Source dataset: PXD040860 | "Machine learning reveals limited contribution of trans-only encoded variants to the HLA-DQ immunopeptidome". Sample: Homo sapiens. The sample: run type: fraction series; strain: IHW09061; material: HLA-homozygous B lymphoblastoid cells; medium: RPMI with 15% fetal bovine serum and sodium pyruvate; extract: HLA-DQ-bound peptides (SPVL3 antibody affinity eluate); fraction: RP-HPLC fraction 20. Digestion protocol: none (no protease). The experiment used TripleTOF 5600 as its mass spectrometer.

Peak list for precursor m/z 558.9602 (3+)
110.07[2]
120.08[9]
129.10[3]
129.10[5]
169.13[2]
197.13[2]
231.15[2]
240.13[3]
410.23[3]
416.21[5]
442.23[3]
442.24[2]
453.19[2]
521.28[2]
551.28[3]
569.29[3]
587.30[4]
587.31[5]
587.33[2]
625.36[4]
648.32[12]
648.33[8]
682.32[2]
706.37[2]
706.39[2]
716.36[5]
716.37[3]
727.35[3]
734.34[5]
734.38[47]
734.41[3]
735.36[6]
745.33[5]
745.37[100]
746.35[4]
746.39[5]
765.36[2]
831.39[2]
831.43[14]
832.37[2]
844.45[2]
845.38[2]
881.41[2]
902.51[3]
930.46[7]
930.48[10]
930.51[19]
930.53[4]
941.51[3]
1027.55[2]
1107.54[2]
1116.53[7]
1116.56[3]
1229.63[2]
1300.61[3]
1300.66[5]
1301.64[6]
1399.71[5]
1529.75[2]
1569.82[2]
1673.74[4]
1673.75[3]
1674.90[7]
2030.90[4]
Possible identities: {"KEESLFPVPPSKETS": 0.99}
Molecular formula: C75H119N17O26
Calculated mass: 1673.8512 Da
Bond coverage: 7 of 14
Protein match: Tumor necrosis factor receptor superfamily member 27 (EDA2R, Q9HAV5)
Location: 185-199
Peak identities:
120.08  imm. F
169.13  int PV-CO
197.13  int PV
240.13  b2-H2O
410.23  int PPSK
416.21  b7^2+
442.23  int PSKE
551.28  y5
569.29  b5-H2O
587.30  b5
648.32  y6
706.37  a6
716.36  b6-H2O
727.35  y7-H2O
734.38  b6
745.37  y7
765.36  y14-NH3^2+
831.43  b7
844.45  y8
902.51  a8
930.48  b8
941.51  y9
1027.55  b9
1107.54  b10-NH3
1399.71  y13-H2O
1529.75  y14-NH3
1569.82  b14